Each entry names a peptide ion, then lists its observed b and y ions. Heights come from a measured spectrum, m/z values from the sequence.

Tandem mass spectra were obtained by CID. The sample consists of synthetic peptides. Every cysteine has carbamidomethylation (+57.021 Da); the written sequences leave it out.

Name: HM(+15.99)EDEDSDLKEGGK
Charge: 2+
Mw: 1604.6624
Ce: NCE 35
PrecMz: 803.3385
ions:
- [261.156, 21.7, "y3"]
- [285.102, 8.7, "b2"]
- [390.198, 21.7, "y4"]
- [414.144, 8.7, "b3"]
- [518.293, 13.0, "y5"]
- [529.171, 21.7, "b4"]
- [539.257, 8.7, "y10^2+"]
- [596.770, 4.3, "y11^2+"]
- [631.377, 100.0, "y6"]
- [658.214, 13.0, "b5"]
- [661.291, 13.0, "y12^2+"]
- [673.264, 39.1, "b11^2+"]
- [701.775, 100.0, "b12^2+"]
- [730.286, 4.3, "b13^2+"]
- [734.809, 56.5, "y13^2+"]
- [773.241, 65.2, "b6"]
- [833.436, 60.9, "y8"]
- [948.463, 17.4, "y9"]
- [975.300, 69.6, "b8"]
- [1077.506, 13.0, "y10"]
- [1088.384, 30.4, "b9"]
- [1192.533, 8.7, "y11"]
- [1321.575, 56.5, "y12"]
- [1345.521, 8.7, "b11"]
- [1468.611, 13.0, "y13"]

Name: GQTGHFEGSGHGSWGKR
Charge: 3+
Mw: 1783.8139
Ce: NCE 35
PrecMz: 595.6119
ions:
- [175.119, 3.8, "y1"]
- [186.087, 5.1, "b2"]
- [287.135, 3.8, "b3"]
- [345.688, 2.5, "y6^2+"]
- [360.235, 3.8, "y3"]
- [414.217, 8.9, "y7^2+"]
- [442.728, 5.1, "y8^2+"]
- [481.215, 20.3, "b5"]
- [486.244, 2.5, "y9^2+"]
- [514.755, 15.2, "y10^2+"]
- [546.315, 7.6, "y4"]
- [548.234, 8.9, "b11^2+"]
- [576.745, 10.1, "b12^2+"]
- [579.276, 11.4, "y11^2+"]
- [620.260, 3.8, "b13^2+"]
- [628.284, 3.8, "b6"]
- [633.347, 10.1, "y5"]
- [652.810, 39.2, "y12^2+"]
- [690.368, 38.0, "y6"]
- [713.300, 3.8, "b14^2+"]
- [721.340, 30.4, "y13^2+"]
- [741.811, 6.3, "b15^2+"]
- [749.850, 58.3, "y14^2+"]
- [757.326, 7.6, "b7"]
- [800.374, 100.0, "y15^2+"]
- [805.858, 21.5, "b16^2+"]
- [827.427, 2.5, "y7"]
- [884.449, 2.5, "y8"]
- [901.380, 2.5, "b9"]
- [958.401, 6.3, "b10"]
- [1028.502, 3.8, "y10"]
- [1157.545, 2.5, "y11"]

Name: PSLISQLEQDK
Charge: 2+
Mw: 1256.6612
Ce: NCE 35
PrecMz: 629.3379
ions:
- [185.092, 3.0, "b2"]
- [262.140, 3.0, "y2"]
- [298.176, 21.0, "b3"]
- [390.198, 7.0, "y3"]
- [411.260, 18.0, "b4"]
- [498.292, 4.0, "b5"]
- [519.241, 17.0, "y4"]
- [537.295, 3.0, "y9^2+"]
- [580.812, 1.0, "y10^2+"]
- [739.435, 9.0, "b7"]
- [760.384, 12.0, "y6"]
- [847.416, 100.0, "y7"]
- [868.477, 9.0, "b8"]
- [960.500, 39.0, "y8"]
- [996.536, 5.0, "b9"]
- [1073.584, 22.0, "y9"]
- [1111.563, 8.0, "b10"]
- [1160.616, 9.0, "y10"]

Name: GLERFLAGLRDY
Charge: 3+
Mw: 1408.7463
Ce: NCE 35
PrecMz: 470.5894
ions:
- [171.113, 8.0, "b2"]
- [182.081, 12.0, "y1"]
- [227.108, 5.0, "y3^2+"]
- [228.632, 5.0, "b4^2+"]
- [283.650, 6.0, "y4^2+"]
- [297.108, 11.0, "y2"]
- [300.155, 4.0, "b3"]
- [302.166, 3.0, "b5^2+"]
- [312.161, 31.0, "y5^2+"]
- [347.680, 50.0, "y6^2+"]
- [358.708, 83.0, "b6^2+"]
- [394.227, 64.0, "b7^2+"]
- [404.222, 9.0, "y7^2+"]
- [422.737, 30.0, "b8^2+"]
- [453.209, 82.0, "y3"]
- [456.257, 35.0, "b4"]
- [479.279, 5.0, "b9^2+"]
- [555.806, 10.0, "y9^2+"]
- [557.330, 18.0, "b10^2+"]
- [566.293, 31.0, "y4"]
- [603.325, 16.0, "b5"]
- [614.844, 25.0, "b11^2+"]
- [620.328, 80.0, "y10^2+"]
- [623.315, 100.0, "y5"]
- [676.870, 4.0, "y11^2+"]
- [694.352, 77.0, "y6"]
- [716.409, 25.0, "b6"]
- [787.446, 13.0, "b7"]
- [844.468, 3.0, "b8"]

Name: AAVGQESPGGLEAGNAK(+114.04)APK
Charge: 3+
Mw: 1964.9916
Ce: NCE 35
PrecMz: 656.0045
ions:
- [242.150, 6.8, "b3"]
- [244.166, 5.5, "y2"]
- [299.171, 2.7, "b4"]
- [314.692, 2.7, "y5^2+"]
- [315.203, 11.0, "y3"]
- [400.225, 4.1, "y7^2+"]
- [427.230, 8.2, "b5"]
- [435.743, 5.5, "y8^2+"]
- [500.265, 4.1, "y9^2+"]
- [556.273, 20.6, "b6"]
- [557.341, 17.8, "y4"]
- [585.317, 2.7, "y11^2+"]
- [613.828, 4.1, "y12^2+"]
- [628.378, 8.2, "y5"]
- [643.305, 9.6, "b7"]
- [662.354, 16.4, "y13^2+"]
- [705.870, 43.8, "y14^2+"]
- [742.421, 6.8, "y6"]
- [770.392, 41.1, "y15^2+"]
- [799.442, 17.8, "y7"]
- [826.405, 23.3, "b17^2+"]
- [834.421, 35.6, "y16^2+"]
- [854.400, 19.2, "b10"]
- [861.924, 4.1, "b18^2+"]
- [862.932, 100.0, "y17^2+"]
- [870.479, 12.3, "y8"]
- [912.466, 13.7, "y18^2+"]
- [967.484, 4.1, "b11"]
- [999.522, 4.1, "y9"]
- [1096.527, 4.1, "b12"]
- [1167.564, 1.4, "b13"]

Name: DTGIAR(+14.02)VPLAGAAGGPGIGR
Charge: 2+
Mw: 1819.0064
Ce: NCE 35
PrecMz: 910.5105
ions:
- [458.225, 1.0, "b5"]
- [499.299, 2.0, "y5"]
- [556.320, 2.0, "y6"]
- [596.844, 1.0, "y14^2+"]
- [613.342, 2.0, "y7"]
- [628.341, 3.0, "b6"]
- [681.902, 4.0, "y15^2+"]
- [684.379, 2.0, "y8"]
- [709.891, 2.0, "b16^2+"]
- [727.410, 2.0, "b7"]
- [738.402, 1.0, "b17^2+"]
- [755.416, 1.0, "y9"]
- [802.473, 2.0, "y18^2+"]
- [812.437, 3.0, "y10"]
- [823.455, 1.0, "b19^2+"]
- [852.997, 100.0, "y19^2+"]
- [883.474, 3.0, "y11"]
- [937.547, 1.0, "b9"]
- [996.559, 1.0, "y12"]
- [1008.584, 2.0, "b10"]
- [1093.611, 40.0, "y13"]
- [1136.642, 3.0, "b12"]
- [1192.680, 12.0, "y14"]
- [1207.679, 4.0, "b13"]
- [1264.701, 3.0, "b14"]
- [1321.722, 5.0, "b15"]
- [1645.902, 2.0, "b19"]

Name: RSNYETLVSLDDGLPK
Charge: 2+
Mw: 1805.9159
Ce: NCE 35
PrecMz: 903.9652
ions:
- [357.250, 2.0, "y3"]
- [414.271, 17.0, "y4"]
- [482.248, 2.0, "b8^2+"]
- [521.247, 2.0, "b4"]
- [525.764, 2.0, "b9^2+"]
- [528.800, 2.0, "y10^2+"]
- [529.298, 17.0, "y5"]
- [582.306, 1.0, "b10^2+"]
- [639.820, 2.0, "b11^2+"]
- [643.846, 3.0, "y12^2+"]
- [644.325, 5.0, "y6"]
- [650.289, 10.0, "b5"]
- [697.333, 2.0, "b12^2+"]
- [725.377, 3.0, "y13^2+"]
- [751.337, 5.0, "b6"]
- [757.409, 5.0, "y7"]
- [782.386, 4.0, "b14^2+"]
- [825.915, 5.0, "y15^2+"]
- [830.912, 9.0, "b15^2+"]
- [844.441, 21.0, "y8"]
- [864.421, 17.0, "b7"]
- [943.509, 8.0, "y9"]
- [963.489, 39.0, "b8"]
- [1050.521, 6.0, "b9"]
- [1056.594, 4.0, "y10"]
- [1157.641, 7.0, "y11"]
- [1163.605, 11.0, "b10"]
- [1278.632, 39.0, "b11"]
- [1286.684, 2.0, "y12"]
- [1393.659, 55.0, "b12"]
- [1449.747, 2.0, "y13"]
- [1450.681, 12.0, "b13"]
- [1563.790, 100.0, "y14"]
- [1650.822, 2.0, "y15"]
- [1660.818, 1.0, "b15"]

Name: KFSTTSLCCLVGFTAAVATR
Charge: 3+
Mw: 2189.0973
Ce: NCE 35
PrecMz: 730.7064
ions:
- [232.629, 1.0, "b4^2+"]
- [259.158, 3.0, "y5^2+"]
- [276.171, 17.0, "b2"]
- [345.201, 2.0, "y7^2+"]
- [347.204, 21.0, "y3"]
- [363.203, 1.0, "b3"]
- [383.211, 1.0, "b7^2+"]
- [418.735, 2.0, "y8^2+"]
- [446.272, 33.0, "y4"]
- [447.246, 11.0, "y9^2+"]
- [463.226, 1.0, "b8^2+"]
- [464.250, 1.0, "b4"]
- [496.780, 8.0, "y10^2+"]
- [517.309, 49.0, "y5"]
- [543.241, 6.0, "b9^2+"]
- [553.322, 5.0, "y11^2+"]
- [565.298, 7.0, "b5"]
- [588.346, 42.0, "y6"]
- [599.783, 24.0, "b10^2+"]
- [633.337, 7.0, "y12^2+"]
- [649.318, 81.0, "b11^2+"]
- [652.330, 11.0, "b6"]
- [677.828, 17.0, "b12^2+"]
- [689.394, 44.0, "y7"]
- [713.352, 36.0, "y13^2+"]
- [751.363, 19.0, "b13^2+"]
- [765.414, 9.0, "b7"]
- [769.895, 7.0, "y14^2+"]
- [801.886, 30.0, "b14^2+"]
- [813.411, 6.0, "y15^2+"]
- [836.462, 26.0, "y8"]
- [837.405, 42.0, "b15^2+"]
- [863.934, 28.0, "y16^2+"]
- [872.923, 46.0, "b16^2+"]
- [893.484, 100.0, "y9"]
- [914.458, 15.0, "y17^2+"]
- [922.458, 40.0, "b17^2+"]
- [925.445, 80.0, "b8"]
- [957.974, 75.0, "y18^2+"]
- [992.552, 17.0, "y10"]
- [1008.500, 22.0, "b19^2+"]
- [1031.508, 12.0, "y19^2+"]
- [1085.475, 2.0, "b9"]
- [1105.636, 4.0, "y11"]
- [1198.559, 8.0, "b10"]
- [1297.628, 4.0, "b11"]
- [1354.649, 3.0, "b12"]

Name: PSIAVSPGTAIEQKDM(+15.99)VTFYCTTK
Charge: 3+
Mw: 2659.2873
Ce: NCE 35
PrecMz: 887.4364
ions:
- [298.176, 3.0, "b3"]
- [369.213, 6.0, "b4"]
- [468.282, 6.0, "b5"]
- [509.239, 2.0, "y4"]
- [555.314, 5.0, "b6"]
- [641.278, 1.0, "y10^2+"]
- [652.366, 1.0, "b7"]
- [672.302, 2.0, "y5"]
- [705.326, 2.0, "y11^2+"]
- [747.894, 2.0, "b15^2+"]
- [769.355, 4.0, "y12^2+"]
- [810.436, 1.0, "b9"]
- [819.371, 4.0, "y6"]
- [821.411, 3.0, "b16^2+"]
- [833.876, 4.0, "y13^2+"]
- [920.418, 5.0, "y7"]
- [921.469, 3.0, "b18^2+"]
- [925.937, 4.0, "y15^2+"]
- [976.461, 5.0, "y16^2+"]
- [994.557, 1.0, "b11"]
- [995.004, 2.0, "b19^2+"]
- [1004.971, 7.0, "y17^2+"]
- [1019.487, 2.0, "y8"]
- [1053.498, 74.0, "y18^2+"]
- [1097.014, 100.0, "y19^2+"]
- [1123.599, 2.0, "b12"]
- [1146.548, 46.0, "y20^2+"]
- [1166.522, 2.0, "y9"]
- [1182.067, 44.0, "y21^2+"]
- [1207.074, 3.0, "b22^2+"]
- [1238.609, 20.0, "y22^2+"]
- [1251.658, 2.0, "b13"]
- [1257.598, 1.0, "b23^2+"]
- [1281.549, 8.0, "y10"]
- [1409.644, 1.0, "y11"]

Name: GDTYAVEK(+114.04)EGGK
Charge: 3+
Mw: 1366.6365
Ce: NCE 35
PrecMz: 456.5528
ions:
- [147.113, 2.0, "y1"]
- [173.056, 12.0, "b2"]
- [204.134, 5.0, "y2"]
- [261.156, 18.0, "y3"]
- [274.103, 6.0, "b3"]
- [316.672, 26.0, "y5^2+"]
- [381.193, 27.0, "y6^2+"]
- [390.198, 20.0, "y4"]
- [430.727, 27.0, "y7^2+"]
- [437.167, 19.0, "b4"]
- [466.246, 50.0, "y8^2+"]
- [489.730, 12.0, "b8^2+"]
- [508.204, 4.0, "b5"]
- [547.777, 41.0, "y9^2+"]
- [554.251, 5.0, "b9^2+"]
- [582.762, 8.0, "b10^2+"]
- [598.301, 100.0, "y10^2+"]
- [607.272, 5.0, "b6"]
- [611.273, 4.0, "b11^2+"]
- [632.336, 10.0, "y5"]
- [655.815, 2.0, "y11^2+"]
- [736.315, 2.0, "b7"]
- [761.379, 6.0, "y6"]

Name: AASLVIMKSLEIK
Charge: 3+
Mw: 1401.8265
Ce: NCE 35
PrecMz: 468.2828
ions:
- [143.081, 5.0, "b2"]
- [260.197, 12.0, "y2"]
- [424.749, 3.0, "y7^2+"]
- [442.266, 2.0, "b5"]
- [451.262, 1.0, "b9^2+"]
- [481.291, 5.0, "y8^2+"]
- [530.825, 10.0, "y9^2+"]
- [572.326, 2.0, "b11^2+"]
- [587.367, 5.0, "y10^2+"]
- [589.356, 5.0, "y5"]
- [630.883, 100.0, "y11^2+"]
- [666.402, 13.0, "y12^2+"]

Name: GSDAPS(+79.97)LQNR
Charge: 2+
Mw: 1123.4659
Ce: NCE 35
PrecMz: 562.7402
ions:
- [175.119, 7.0, "y1"]
- [260.088, 19.0, "b3"]
- [289.162, 7.0, "y2"]
- [331.125, 45.0, "b4"]
- [349.155, 3.0, "y5^2+"]
- [397.681, 41.0, "y6^2+"]
- [417.220, 15.0, "y3"]
- [428.178, 4.0, "b5"]
- [433.200, 15.0, "y7^2+"]
- [490.714, 11.0, "y8^2+"]
- [530.305, 100.0, "y4"]
- [534.229, 43.0, "y9^2+"]
- [595.176, 2.0, "b6"]
- [697.303, 18.0, "y5"]
- [708.260, 4.0, "b7"]
- [794.356, 95.0, "y6"]
- [836.319, 3.0, "b8"]
- [865.393, 12.0, "y7"]
- [950.362, 4.0, "b9"]